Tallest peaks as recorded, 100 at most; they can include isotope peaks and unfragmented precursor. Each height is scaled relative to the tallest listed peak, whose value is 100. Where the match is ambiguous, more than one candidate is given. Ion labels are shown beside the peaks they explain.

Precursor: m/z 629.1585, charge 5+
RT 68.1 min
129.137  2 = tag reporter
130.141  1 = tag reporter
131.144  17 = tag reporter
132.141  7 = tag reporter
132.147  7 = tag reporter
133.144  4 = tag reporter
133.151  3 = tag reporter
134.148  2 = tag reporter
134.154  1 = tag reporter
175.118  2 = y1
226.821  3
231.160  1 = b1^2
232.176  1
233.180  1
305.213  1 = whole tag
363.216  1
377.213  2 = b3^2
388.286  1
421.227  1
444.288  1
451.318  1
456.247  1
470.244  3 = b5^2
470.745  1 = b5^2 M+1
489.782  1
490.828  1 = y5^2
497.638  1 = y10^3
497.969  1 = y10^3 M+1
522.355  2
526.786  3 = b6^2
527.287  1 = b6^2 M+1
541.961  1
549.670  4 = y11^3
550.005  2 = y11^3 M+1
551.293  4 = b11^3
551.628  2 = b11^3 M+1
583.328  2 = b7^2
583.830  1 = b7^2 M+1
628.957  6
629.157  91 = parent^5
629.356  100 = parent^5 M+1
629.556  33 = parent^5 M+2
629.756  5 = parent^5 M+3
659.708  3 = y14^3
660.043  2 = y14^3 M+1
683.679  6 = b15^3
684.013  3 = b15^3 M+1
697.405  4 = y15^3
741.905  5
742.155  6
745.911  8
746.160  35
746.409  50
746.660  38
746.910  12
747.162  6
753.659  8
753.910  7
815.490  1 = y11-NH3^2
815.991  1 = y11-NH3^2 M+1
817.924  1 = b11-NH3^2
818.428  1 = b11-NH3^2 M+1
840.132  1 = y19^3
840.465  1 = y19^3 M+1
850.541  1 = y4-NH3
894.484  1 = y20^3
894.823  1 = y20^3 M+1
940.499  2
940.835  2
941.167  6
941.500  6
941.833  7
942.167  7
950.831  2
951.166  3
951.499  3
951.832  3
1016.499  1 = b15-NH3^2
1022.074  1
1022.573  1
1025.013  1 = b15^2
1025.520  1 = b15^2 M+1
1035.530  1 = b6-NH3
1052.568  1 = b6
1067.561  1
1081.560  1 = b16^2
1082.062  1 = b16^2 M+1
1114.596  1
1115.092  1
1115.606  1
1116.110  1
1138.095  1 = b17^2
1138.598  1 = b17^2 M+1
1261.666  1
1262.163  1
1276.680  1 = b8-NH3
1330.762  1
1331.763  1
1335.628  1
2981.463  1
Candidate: [TMTpro]-RYEGEIIQSDRPGENILLFK[TMTpro]R 99%
PTMs: a TMTpro tag on the N-terminus and a TMTpro tag on K20
Calculated mass: 3140.7592 Da
Error: -1.0 ppm
Explained intensity: 58%
Cleavages seen: 12 of 20
Observed mass: 3140.756 Da
Order taken from the database: G4-E5, Q8-D10, P12-N15, L18-K20

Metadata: The peptides come from proteins digested with trypsin. Data were collected on Orbitrap Fusion Lumos.